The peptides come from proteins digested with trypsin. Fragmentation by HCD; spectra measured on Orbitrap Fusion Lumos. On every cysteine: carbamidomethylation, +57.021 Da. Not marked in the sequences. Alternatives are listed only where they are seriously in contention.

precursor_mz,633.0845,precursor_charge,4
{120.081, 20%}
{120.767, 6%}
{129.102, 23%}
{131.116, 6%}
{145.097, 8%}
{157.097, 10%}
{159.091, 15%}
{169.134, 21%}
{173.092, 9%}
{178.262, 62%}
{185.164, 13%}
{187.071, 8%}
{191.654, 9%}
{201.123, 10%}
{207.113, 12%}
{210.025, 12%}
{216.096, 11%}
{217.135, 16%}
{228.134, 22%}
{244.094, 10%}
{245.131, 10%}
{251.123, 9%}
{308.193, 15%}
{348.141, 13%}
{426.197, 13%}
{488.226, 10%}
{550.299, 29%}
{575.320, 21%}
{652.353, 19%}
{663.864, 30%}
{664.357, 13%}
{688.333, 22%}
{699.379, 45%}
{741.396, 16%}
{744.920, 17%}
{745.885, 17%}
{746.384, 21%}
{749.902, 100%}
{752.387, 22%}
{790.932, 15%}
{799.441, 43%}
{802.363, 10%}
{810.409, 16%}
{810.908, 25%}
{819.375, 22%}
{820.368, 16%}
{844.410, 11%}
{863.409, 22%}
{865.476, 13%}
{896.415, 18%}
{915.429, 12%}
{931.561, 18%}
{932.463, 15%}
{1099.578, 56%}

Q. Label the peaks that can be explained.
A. y1-18 at 129.102, y3(2+) at 145.097, int TA at 173.092, y2-17 at 201.123, int NE-28 at 216.096, a2 at 217.135, int LN at 228.134, int NE at 244.094, b2 at 245.131, b4 at 488.226, y10(2+) at 550.299, y18(3+) at 652.353, y12(2+) at 663.864, b6 at 688.333, y13(2+) at 699.379, y14-17(2+) at 741.396, y14(2+) at 749.902, y7 at 752.387, y15-17(2+) at 790.932, y15(2+) at 799.441, b7 at 819.375, y8 at 865.476, b8-17 at 915.429, b8 at 932.463, y10 at 1099.578

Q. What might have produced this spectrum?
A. LMNESLMLVTALNPHIGYDKAAK
Match confidence: 99%
Other possibilities: none in contention

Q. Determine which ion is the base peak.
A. Ion y14(2+) is the peak at m/z 749.902: the last 14 residues (TALNPHIGYDKAAK), charge 2+.

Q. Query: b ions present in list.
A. b2, b4, b6, b7 and b8.

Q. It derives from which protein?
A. Fumarate hydratase, mitochondrial (Fh, P97807), residues 445 to 467 (not unique: other genes encoding it, 1).

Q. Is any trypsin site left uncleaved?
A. No cut occurred after K20, so the count is 1.